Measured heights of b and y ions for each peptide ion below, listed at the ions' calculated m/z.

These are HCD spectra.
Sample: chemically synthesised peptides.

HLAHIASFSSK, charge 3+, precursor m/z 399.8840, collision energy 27
147.113 11 y1
230.127 36 b4++
234.145 15 y2
234.626 1 y4++
251.150 18 b2
278.142 1 y5++
286.669 25 b5++
313.661 1 y6++
321.177 20 y3
322.187 43 b3
365.703 14 b7++
370.203 2 y7++
438.732 9 y8++
439.238 5 b8++
459.246 100 b4
468.245 11 y4
474.251 11 y9++
482.754 4 b9++
526.270 1 b10++
530.793 6 y10++
555.277 41 y5
572.330 4 b5
626.314 72 y6
643.367 3 b6
730.399 2 b7
739.398 12 y7
876.457 1 y8
877.468 1 b8
947.495 1 y9

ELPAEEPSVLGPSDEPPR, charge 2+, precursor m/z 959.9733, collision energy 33
175.119 3 y1
243.134 6 b2
272.172 2 y2
340.187 2 b3
369.224 33 y3
411.224 3 b4
498.267 23 y4
540.266 5 b5
613.294 2 y5
625.822 7 y12++
669.309 5 b6
690.344 1 y13++
700.326 1 y6
797.379 18 y7
838.910 21 y16++
854.400 52 y8
952.462 2 b9
967.484 39 y9
1065.546 1 b10
1066.553 6 y10
1153.585 8 y11
1250.638 100 y12
1379.680 15 y13
1508.723 6 y14
1579.760 2 y15
1676.813 2 y16

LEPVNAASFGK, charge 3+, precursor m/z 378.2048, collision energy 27
147.113 19 y1
204.134 50 y2
243.134 100 b2
340.187 11 b3
351.203 15 y3
438.235 35 y4
509.272 30 y5
553.298 12 b5
580.309 19 y6
694.352 34 y7
695.372 12 b7
793.420 10 y8

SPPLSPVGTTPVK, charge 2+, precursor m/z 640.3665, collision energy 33
147.113 11 y1
185.092 98 b2
246.181 2 y2
282.145 37 b3
343.234 35 y3
351.213 1 y7++
395.229 26 b4
399.740 5 y8++
443.256 3 y9++
444.282 12 y4
482.261 14 b5
545.329 4 y5
548.324 16 y11++
596.850 69 y12++
602.351 17 y6
678.382 1 b7
701.419 4 y7
735.404 6 b8
798.472 61 y8
836.451 1 b9
885.504 42 y9
937.499 1 b10
998.588 16 y10
1095.641 100 y11
1133.620 1 b12
1192.694 1 y12

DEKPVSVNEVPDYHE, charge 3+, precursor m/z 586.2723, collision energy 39
148.060 17 y1
245.077 13 b2
285.119 100 y2
330.635 28 y5++
373.172 6 b3
448.183 52 y3
470.225 2 b4
563.210 25 y4
569.293 16 b5
656.325 23 b6
660.262 95 y5
755.393 19 b7
759.331 8 y6
869.436 13 b8
888.373 3 y7
998.479 9 b9

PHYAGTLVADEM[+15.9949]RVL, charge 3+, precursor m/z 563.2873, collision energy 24
132.102 13 y1
231.170 4 y2
235.119 5 b2
314.148 2 b6++
332.178 3 y5++
370.690 22 b7++
387.271 6 y3
389.692 8 y6++
398.182 1 b3
420.224 30 b8++
425.210 20 y7++
455.743 12 b9++
469.219 2 b4
474.745 11 y8++
513.256 9 b10++
526.241 2 b5
534.307 15 y4
577.777 3 b11++
627.289 25 b6
663.349 19 y5
729.346 10 b13++
740.373 100 b7
778.376 56 y6
778.880 17 b14++
839.441 31 b8
849.413 76 y7
910.478 6 b9
948.482 11 y8
1025.505 3 b10

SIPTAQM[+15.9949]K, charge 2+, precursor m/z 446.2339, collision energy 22
147.113 1 y1
201.123 8 b2
346.176 100 y6++
422.207 1 y3
493.244 1 y4
594.292 2 y5
691.344 29 y6

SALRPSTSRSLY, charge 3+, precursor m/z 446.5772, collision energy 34
159.076 11 b2
182.081 8 y1
214.634 1 b4++
272.160 1 b3
295.165 1 y2
428.262 3 b4
455.735 3 y8++
478.767 6 b9++
522.283 5 b10++
533.786 12 y9++
538.298 1 y4
578.825 2 b11++
590.328 100 y10++
612.346 1 b6
625.330 6 y5
625.846 39 y11++
726.378 3 y6
813.410 3 y7
910.463 20 y8

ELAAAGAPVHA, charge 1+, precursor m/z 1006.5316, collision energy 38
227.114 100 y2
243.134 12 b2
314.171 14 b3
326.182 9 y3
385.208 4 b4
423.235 24 y4
513.267 8 b6
551.294 3 y6

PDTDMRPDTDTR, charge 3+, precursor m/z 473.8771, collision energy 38
175.119 16 y1
213.087 10 b2
276.167 100 y2
314.135 2 b3
352.664 1 y6++
358.655 1 b6++
391.194 1 y3
429.162 7 b4
430.715 1 y7++
492.241 7 y4
496.235 20 y8++
553.748 1 y9++
604.272 4 y10++
607.268 1 y5
661.786 8 y11++
704.321 13 y6
716.303 23 b6

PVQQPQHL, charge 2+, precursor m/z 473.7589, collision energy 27
132.102 1 y1
197.128 68 b2
247.640 4 y4++
269.161 59 y2
325.187 42 b3
375.698 8 y6++
397.219 4 y3
408.212 37 b7++
425.233 7 y7++
453.246 30 b4
494.272 100 y4
550.298 4 b5
622.331 11 y5
678.357 26 b6
750.389 66 y6
815.416 4 b7
849.458 41 y7

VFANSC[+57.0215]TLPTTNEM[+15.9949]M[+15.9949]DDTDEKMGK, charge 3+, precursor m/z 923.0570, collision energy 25
247.144 5 b2
318.181 2 b3
432.224 1 b4
519.256 1 b5
679.287 1 b6
838.826 1 y14++
893.419 1 b8
923.414 100 y8
937.876 9 y16++
994.418 1 y17++
1044.942 2 y18++
1124.958 1 y19++
1168.474 2 y20++
1185.476 1 y10
1216.998 1 b21++
1225.495 1 y21++
1261.014 2 y22++
1332.512 1 y11

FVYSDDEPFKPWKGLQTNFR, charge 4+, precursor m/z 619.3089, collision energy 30
175.119 2 y1
247.144 38 b2
322.187 1 y2
410.207 1 b3
436.230 2 y3
482.272 6 y8++
537.278 5 y4
540.300 6 y13+++
575.312 2 y9++
583.314 3 y14+++
621.656 5 y15+++
623.838 24 y10++
659.999 13 y16+++
665.337 9 y5
687.886 7 y11++
689.009 38 y17+++
743.364 100 y18+++
761.420 3 y12++
776.387 7 y19+++
778.421 3 y6
809.946 40 y13++
835.442 19 y7
874.468 7 y14++
931.981 8 y15++
963.537 3 y8
989.495 17 y16++
1033.010 21 y17++
1114.542 1 y18++
1149.616 1 y9
1246.669 8 y10

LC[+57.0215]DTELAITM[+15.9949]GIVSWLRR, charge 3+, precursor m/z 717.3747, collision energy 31
175.119 15 y1
274.122 37 b2
389.149 12 b3
490.197 3 b4
617.840 14 y10++
619.239 5 b5
674.382 14 y11++
709.900 40 y12++
717.415 92 y5
766.443 47 y13++
830.964 29 y14++
881.488 48 y15++
939.001 100 y16++
1019.016 39 y17++